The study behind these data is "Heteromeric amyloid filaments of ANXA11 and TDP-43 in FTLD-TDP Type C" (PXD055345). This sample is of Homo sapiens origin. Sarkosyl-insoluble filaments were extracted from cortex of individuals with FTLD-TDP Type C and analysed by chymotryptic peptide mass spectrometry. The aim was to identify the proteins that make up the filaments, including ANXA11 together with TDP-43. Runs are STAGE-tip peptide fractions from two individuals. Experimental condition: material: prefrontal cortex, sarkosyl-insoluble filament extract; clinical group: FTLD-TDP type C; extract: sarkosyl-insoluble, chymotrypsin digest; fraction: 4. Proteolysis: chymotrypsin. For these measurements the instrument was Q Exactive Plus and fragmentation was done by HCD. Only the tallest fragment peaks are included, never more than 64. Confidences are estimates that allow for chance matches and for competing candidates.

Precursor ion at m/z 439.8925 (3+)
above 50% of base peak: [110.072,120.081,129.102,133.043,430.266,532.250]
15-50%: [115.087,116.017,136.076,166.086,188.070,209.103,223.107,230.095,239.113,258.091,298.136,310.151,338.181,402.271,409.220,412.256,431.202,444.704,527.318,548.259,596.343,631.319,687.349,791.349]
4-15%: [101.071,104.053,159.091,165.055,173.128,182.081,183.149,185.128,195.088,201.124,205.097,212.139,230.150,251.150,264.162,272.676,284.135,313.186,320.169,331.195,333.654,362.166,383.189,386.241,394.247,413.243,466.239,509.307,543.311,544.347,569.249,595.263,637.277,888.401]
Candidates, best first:
#1 KTTVPC(cam)VTHAGF	99%
Mods: carbamidomethylation on C6
Calculated mass: 1316.6547 Da
Precursor mass error: +0.7 ppm
Share of listed intensity explained: 65%
Backbone bonds with an ion: 9 of 11
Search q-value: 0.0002
Observed mass: 1316.656 Da
Residues the ladder does not order: K1-T2, H9-A10
Assigned peaks: 110.072 (imm(H)); 120.081 (imm(F)); 133.043 (imm(C(cam))); 166.086 (y1); 173.128 (int TV-CO); 201.124 (int TV); 205.097 (y2-H2O); 209.103 (int HA); 212.139 (b2-H2O); 223.107 (y2); 230.095 (int PC(cam)-CO); 230.150 (b2); 239.113 (int TH); 258.091 (int PC(cam)); 264.162 (b5(2+)); 310.151 (int THA); 313.186 (b3-H2O); 320.169 (int VTH-H2O); 331.195 (b3); 338.181 (int VTH); 402.271 (a4); 409.220 (int VTHA); 412.256 (b4-H2O); 413.243 (b4-NH3); 430.266 (b4); 431.202 (y4); 444.704 (y8(2+)); 509.307 (b5-H2O); 527.318 (b5); 532.250 (y5); 595.263 (int PC(cam)VTH); 631.319 (y6); 687.349 (b6); 791.349 (y7); 888.401 (y8)